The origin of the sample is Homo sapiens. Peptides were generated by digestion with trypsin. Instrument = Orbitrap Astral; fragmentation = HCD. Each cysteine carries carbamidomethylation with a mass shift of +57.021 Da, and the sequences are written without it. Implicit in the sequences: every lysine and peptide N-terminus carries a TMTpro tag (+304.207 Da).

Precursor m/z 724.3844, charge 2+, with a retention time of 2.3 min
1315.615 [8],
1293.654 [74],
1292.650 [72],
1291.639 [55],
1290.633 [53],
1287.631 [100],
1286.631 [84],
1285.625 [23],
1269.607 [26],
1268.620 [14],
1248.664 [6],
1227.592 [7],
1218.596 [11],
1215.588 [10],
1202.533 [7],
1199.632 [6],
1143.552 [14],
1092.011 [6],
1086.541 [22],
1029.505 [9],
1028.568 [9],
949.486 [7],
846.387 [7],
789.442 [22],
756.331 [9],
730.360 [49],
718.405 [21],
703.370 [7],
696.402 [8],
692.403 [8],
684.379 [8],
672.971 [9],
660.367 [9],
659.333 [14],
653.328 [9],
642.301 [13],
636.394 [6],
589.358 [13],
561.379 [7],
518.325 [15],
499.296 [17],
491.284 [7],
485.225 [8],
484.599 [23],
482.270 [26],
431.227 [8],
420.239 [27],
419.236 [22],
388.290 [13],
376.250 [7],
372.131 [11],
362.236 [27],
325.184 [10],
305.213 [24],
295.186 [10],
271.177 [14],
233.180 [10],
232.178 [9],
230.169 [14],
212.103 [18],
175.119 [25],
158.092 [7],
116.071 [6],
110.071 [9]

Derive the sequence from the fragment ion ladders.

Precursor m/z = 724.3844, charge = 2+, neutral mass = 1446.754 Da.

y ladder as read from the C-terminus, with water plus a proton (19.018) as the base:
y1 175.119: +156.101 = R
y? 499.296: +324.177 = a gap, left open
y? 659.333: +160.037 = C(+57.02)
y? 730.360: +71.027 = A
y? 1029.505: +299.145 = tentatively L/I + W, order unknown
y? 1086.541: +57.036 = G
Remainder from the last y ion to MH+: 361.22 = G with the terminal +304.21

The b ions, taken from the N-terminus, build up from a proton (1.007):
b1 362.236: +361.229 = G with the terminal +304.21
b? 518.325: +156.089 = tentatively R, or G + V, order unknown
b? 589.358: +71.033 = A
b? 718.405: +129.047 = E
b? 789.442: +71.037 = A
b? 949.486: +160.044 = C(+57.02)

Joining the ladders at b 518.325 and y 1029.505: 99.06 = V

Reading, N- to C-terminus: GGVAEAC[324.177]R (unresolved stretches are given as masses).

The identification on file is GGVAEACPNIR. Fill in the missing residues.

PNI accounts for the 324.177 gap (calc. 324.180).
Calculated mass 1446.757 Da; observed 1446.754 Da.

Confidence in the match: 0.99
What each peak is:
- 175.119: y(1)
- 499.296: y(4)
- 659.333: y(5)
- 730.360: y(6)
- 1029.505: y(9)
- 1086.541: y(10)
- 362.236: b(1)
- 518.325: b(3)
- 589.358: b(4)
- 718.405: b(5)
- 789.442: b(6)
- 949.486: b(7)
- 158.092: y(1)-NH3
- 271.177: y(2)-NH3
- 482.270: y(4)-NH3
- 642.301: y(5)-NH3
- 1143.552: b(9)-NH3
- 325.184: internal PNI
- 372.131: internal CPN
- 305.213: tag ion